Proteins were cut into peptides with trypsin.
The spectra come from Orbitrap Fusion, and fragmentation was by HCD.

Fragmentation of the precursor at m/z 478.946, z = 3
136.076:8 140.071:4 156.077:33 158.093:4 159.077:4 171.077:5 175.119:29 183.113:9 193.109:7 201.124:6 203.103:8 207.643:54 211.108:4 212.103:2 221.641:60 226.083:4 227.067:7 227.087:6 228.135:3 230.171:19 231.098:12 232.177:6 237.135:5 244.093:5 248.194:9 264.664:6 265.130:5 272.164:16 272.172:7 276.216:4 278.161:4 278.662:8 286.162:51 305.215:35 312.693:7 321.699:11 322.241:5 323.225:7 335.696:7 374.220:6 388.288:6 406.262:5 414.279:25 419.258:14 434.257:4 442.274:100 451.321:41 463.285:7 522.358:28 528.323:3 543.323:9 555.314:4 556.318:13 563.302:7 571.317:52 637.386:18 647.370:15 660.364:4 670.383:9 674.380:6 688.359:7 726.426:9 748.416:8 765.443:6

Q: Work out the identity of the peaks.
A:
b1	442.27
b1^2	221.64
b2	571.32
b2^2	286.16
y1	451.32
tag ion	305.22
y2	522.36
a1	414.28
y3	637.39
b3	670.38
a2	543.32
y4-NH3	748.42
b3^2	335.70
y4	765.44
y4-H2O^2	374.22
QD internal	244.09
VQ internal	228.14

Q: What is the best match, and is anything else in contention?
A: [+304.2071]-HEVQDAK[+304.2071] 98%

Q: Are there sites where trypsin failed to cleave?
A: Zero.

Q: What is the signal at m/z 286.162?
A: mz=286.162; ion=b2^2; description=the first 2 residues (HE), charge 2+

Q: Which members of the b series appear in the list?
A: b1, b2 and b3.

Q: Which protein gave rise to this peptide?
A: Janus kinase and microtubule interacting protein 3 (Jakmip3, D3ZXX4), residues 596 to 602.